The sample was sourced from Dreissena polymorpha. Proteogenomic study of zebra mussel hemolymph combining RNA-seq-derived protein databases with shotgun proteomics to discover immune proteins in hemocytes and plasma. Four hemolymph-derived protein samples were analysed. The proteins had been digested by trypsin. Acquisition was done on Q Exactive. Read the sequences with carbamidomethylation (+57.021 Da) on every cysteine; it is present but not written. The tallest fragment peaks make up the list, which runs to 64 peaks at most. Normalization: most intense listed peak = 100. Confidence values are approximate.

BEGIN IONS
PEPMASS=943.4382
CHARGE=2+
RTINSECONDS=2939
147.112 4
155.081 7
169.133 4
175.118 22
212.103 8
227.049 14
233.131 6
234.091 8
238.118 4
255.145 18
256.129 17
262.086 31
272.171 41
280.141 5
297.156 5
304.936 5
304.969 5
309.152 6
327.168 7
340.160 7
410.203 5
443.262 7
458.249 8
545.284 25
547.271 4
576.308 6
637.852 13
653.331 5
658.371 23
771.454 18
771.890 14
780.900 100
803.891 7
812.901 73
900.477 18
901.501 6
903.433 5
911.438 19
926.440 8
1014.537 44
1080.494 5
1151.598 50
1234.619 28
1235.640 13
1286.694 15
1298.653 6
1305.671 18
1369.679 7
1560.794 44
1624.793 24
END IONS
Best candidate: TCPGTAM[Oxidation]HNEIISWPR
Confidence: confident
Monoisotopic mass: 1884.8611 Da | Precursor error: +0.4 ppm | Bonds covered: 12 of 15 | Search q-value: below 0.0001 | Protein: Peptidoglycan-recognition protein (DPMN_056893, A0A9D4CSJ6) | Residues: 170-185 | Protein's organism: Dreissena polymorpha
Fragment assignments:
155.081 → int(PG)
175.118 → y1
234.091 → a2
238.118 → int(PGT-H2O)
255.145 → y2-NH3
256.129 → int(PGT)
262.086 → b2
272.171 → y2
327.168 → int(PGTA)
458.249 → y3
545.284 → y4
576.308 → y9^2
658.371 → y5
771.454 → y6
780.900 → y14-CH4SO^2
803.891 → y14-H2O^2
812.901 → y14^2
900.477 → y7
911.438 → precursor-CH4SO^2
1014.537 → y8
1151.598 → y9
1298.653 → y10
1305.671 → y11-CH4SO
1369.679 → y11
1560.794 → y14-CH4SO
1624.793 → y14